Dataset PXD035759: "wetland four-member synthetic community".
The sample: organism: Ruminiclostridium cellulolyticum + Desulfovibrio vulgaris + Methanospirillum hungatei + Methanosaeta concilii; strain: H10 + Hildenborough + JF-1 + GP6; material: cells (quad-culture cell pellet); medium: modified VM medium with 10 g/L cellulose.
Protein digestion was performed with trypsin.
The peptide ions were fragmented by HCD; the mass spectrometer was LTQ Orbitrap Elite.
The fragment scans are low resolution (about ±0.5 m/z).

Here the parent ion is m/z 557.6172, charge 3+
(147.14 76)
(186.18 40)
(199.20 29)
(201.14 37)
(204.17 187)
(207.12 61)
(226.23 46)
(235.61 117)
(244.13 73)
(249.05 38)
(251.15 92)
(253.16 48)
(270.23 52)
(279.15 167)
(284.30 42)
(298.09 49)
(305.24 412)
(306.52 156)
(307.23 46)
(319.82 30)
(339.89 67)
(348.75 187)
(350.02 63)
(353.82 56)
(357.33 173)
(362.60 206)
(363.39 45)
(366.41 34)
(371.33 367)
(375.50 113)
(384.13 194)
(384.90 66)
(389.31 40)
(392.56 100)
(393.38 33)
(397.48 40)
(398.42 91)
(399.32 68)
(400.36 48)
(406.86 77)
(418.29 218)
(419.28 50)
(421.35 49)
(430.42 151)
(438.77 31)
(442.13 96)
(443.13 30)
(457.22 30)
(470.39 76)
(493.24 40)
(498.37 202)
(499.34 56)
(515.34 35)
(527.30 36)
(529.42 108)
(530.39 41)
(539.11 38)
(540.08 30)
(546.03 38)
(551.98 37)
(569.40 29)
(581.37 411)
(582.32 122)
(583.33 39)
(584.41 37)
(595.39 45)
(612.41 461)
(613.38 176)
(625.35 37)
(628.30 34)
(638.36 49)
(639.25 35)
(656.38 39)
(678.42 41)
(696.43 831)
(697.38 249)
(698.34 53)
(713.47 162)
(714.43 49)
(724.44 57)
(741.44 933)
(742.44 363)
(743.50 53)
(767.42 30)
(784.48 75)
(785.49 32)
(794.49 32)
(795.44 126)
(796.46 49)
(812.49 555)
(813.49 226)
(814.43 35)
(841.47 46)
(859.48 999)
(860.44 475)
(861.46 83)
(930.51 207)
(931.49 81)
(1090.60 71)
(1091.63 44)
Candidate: LREVNEAYDYLTGK - secure, 99%
Molecular formula: C74H115N19O25 | Theoretical neutral mass: 1669.8312 Da | Matched intensity: 69% | Bonds covered: 11 of 13 | Protein's organism: Ruminiclostridium cellulolyticum | Measured neutral mass: 1669.830 Da
Assignments: 859.48 (y7) | 741.44 (b6) | 696.43 (y6) | 812.49 (b7) | 860.44 (y7 13C) | 612.41 (b5) | 305.24 (y3) | 581.37 (y5) | 371.33 (a3) | 742.44 (b6 13C) | 697.38 (y6 13C) | 813.49 (b7 13C) | 418.29 (y4) | 930.51 (y8) | 498.37 (b4) | 204.17 (y2) | 348.75 (y6²⁺) | 613.38 (b5 13C) | 713.47 (a6) | 430.42 (y7²⁺) | 795.44 (b7-NH3) | 582.32 (y5 13C) | 931.49 (y8 13C) | 406.86 (b7²⁺) | 147.14 (y1) | 1090.60 (b9) | 724.44 (b6-NH3) | 499.34 (b4 13C) | 270.23 (b2) | 419.28 (y4 13C) | 796.46 (b7-NH3 13C) | 595.39 (b5-NH3) | 1091.63 (b9 13C) | 678.42 (y6-H2O) | 186.18 (y2-H2O) | 794.49 (b7-H2O)